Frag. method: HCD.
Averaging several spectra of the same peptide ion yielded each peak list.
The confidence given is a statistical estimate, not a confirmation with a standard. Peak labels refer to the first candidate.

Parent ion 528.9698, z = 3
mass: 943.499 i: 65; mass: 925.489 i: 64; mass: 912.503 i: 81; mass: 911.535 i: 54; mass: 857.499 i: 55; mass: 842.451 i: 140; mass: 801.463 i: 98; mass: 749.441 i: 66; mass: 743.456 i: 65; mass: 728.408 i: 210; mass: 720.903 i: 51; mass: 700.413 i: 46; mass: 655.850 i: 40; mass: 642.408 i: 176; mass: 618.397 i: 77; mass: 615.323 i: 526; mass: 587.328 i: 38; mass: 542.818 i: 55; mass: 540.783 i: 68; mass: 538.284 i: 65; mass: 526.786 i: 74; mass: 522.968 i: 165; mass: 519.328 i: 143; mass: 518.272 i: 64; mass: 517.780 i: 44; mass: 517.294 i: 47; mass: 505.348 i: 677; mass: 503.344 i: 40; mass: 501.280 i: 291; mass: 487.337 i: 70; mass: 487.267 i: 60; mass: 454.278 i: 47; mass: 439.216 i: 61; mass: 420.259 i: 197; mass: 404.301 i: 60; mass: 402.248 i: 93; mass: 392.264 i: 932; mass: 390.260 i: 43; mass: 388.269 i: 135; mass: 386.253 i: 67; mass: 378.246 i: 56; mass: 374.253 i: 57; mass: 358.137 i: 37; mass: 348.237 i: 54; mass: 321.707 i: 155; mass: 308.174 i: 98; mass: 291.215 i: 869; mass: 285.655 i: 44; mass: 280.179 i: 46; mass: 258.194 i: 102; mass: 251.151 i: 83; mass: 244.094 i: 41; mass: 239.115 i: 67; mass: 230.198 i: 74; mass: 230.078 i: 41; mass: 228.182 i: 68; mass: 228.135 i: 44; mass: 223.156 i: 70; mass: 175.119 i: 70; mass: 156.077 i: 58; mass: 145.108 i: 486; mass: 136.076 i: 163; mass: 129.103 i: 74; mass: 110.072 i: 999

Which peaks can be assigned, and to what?
291.215 y1 | 392.264 y2 | 505.348 y3 | 642.408 y4 | 321.707 y4 2+ | 743.456 y5 | 857.499 y6 | 542.818 y8 2+ | 258.194 b1 | 386.253 b2 | 501.280 b3 | 615.323 b4 | 728.408 b5 | 842.451 b6 | 943.499 b7 | 540.783 b8 2+ | 374.253 y2-H2O | 487.337 y3-H2O | 655.850 y10-NH3 2+ | 925.489 b7-H2O | 230.198 a1 | 587.328 a4 | 700.413 a5 | 522.968 parent-H2O 3+ | 223.156 internal HL-CO | 228.135 internal NI | 230.078 internal DN | 239.115 internal TH | 244.094 internal QD | 251.151 internal HL | 358.137 internal QDN | 110.072 H immonium | 145.108 whole tag

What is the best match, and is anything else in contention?
(+144.10)-LQDNINTHLTK(+144.10)
Assignment confidence: 0.99
Alternatives: none in contention

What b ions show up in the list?
b1, b2, b3, b4, b5, b6, b7 and b8.

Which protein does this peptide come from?
Protein SEY1 homolog (SEY1, Q8ILT5), residues 581 to 591.

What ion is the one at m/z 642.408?
m/z: 642.408 | Ion: y4 | Description: the last 4 residues (HLTK), charge 1+